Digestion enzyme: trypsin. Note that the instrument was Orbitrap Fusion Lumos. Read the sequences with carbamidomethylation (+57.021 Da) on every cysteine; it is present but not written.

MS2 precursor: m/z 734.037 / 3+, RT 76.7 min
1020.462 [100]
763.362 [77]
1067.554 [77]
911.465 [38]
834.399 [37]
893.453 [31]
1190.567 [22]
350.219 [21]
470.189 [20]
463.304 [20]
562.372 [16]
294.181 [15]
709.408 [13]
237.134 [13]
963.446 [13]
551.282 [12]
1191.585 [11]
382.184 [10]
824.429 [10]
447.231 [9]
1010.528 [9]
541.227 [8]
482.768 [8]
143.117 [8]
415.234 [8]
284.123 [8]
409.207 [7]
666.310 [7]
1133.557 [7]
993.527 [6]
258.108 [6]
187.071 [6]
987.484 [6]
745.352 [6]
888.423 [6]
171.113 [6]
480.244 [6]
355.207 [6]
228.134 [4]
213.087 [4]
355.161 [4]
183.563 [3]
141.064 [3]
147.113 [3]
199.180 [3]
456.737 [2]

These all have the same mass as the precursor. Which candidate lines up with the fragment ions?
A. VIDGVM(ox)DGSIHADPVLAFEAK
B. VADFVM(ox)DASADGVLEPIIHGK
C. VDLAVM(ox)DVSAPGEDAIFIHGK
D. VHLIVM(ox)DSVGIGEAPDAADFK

Candidate D. Tally of matched b and y ions: 1 for A, 2 for B, 1 for C and 23 for D.

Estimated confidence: 0.99
Interpreted peaks: 143.117 -> internal-GI-CO, 147.113 -> y(1)+, 171.113 -> internal-GI, 187.071 -> internal-GE, 213.087 -> internal-PD, 228.134 -> internal-GIG, 237.134 -> b(2)+, 258.108 -> internal-GEA, 284.123 -> internal-APD, 294.181 -> y(2)+, 350.219 -> b(3)+, 355.161 -> internal-GEAP, 355.207 -> b(6)++, 382.184 -> y(7)++, 409.207 -> y(3)+, 447.231 -> b(8)-H2O++, 463.304 -> b(4)+, 470.189 -> internal-PDAAD, 480.244 -> y(4)+, 551.282 -> y(5)+, 562.372 -> b(5)+, 666.310 -> y(6)+, 709.408 -> b(6)+, 745.352 -> y(7)-H2O+, 763.362 -> y(7)+, 824.429 -> b(7)+, 834.399 -> y(8)+, 893.453 -> b(8)-H2O+, 911.465 -> b(8)+, 963.446 -> y(9)+, 1010.528 -> b(9)+, 1020.462 -> y(10)+, 1067.554 -> b(10)+, 1133.557 -> y(11)+, 1190.567 -> y(12)+